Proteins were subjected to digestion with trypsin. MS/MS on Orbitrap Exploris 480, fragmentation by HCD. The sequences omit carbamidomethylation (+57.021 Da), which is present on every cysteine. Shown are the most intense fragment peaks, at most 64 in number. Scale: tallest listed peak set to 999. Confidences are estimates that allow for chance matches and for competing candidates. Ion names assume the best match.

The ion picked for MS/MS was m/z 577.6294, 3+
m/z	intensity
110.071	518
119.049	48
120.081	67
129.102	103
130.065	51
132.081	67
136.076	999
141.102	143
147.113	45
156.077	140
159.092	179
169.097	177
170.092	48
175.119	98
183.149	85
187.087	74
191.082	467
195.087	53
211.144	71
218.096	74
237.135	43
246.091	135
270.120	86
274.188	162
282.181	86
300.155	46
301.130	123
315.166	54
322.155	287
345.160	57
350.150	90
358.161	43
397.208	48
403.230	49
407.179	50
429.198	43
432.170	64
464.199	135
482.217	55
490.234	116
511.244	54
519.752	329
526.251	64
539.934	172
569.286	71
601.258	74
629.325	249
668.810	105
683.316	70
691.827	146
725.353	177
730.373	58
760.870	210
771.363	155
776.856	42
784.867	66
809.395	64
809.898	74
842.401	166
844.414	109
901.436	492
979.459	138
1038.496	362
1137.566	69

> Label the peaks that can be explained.
110.071 [immonium H], 156.077 [y1], 183.149 [a2], 195.087 [y2-H2O], 211.144 [b2], 270.120 [y3], 282.181 [b3], 300.155 [internal ALD], 301.130 [y6 2+], 358.161 [internal LDE], 397.208 [internal PALD], 407.179 [y4], 429.198 [internal ALDE], 464.199 [y5], 490.234 [y10 2+], 526.251 [internal PALDE], 539.934 [y16 3+], 601.258 [y6], 668.810 [y13 2+], 725.353 [y14 2+], 760.870 [y15 2+], 771.363 [y8], 809.395 [y16 2+], 809.898 [y16 2+ iso1], 842.401 [y9], 979.459 [y10]

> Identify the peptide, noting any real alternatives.
LPALDEIHAGLHGHGGH
Confidence in the match: 0.99
Apparently also in the isolation window: YWNMVHGNTPEEVR, 3+, precursor 577.94. Ions: 175.119 [y1], 274.188 [y2], 350.150 [b2], 403.230 [y3], 629.325 [y5], 730.373 [y6], 844.414 [y7], 901.436 [y8], 1038.496 [y9], 1137.566 [y10]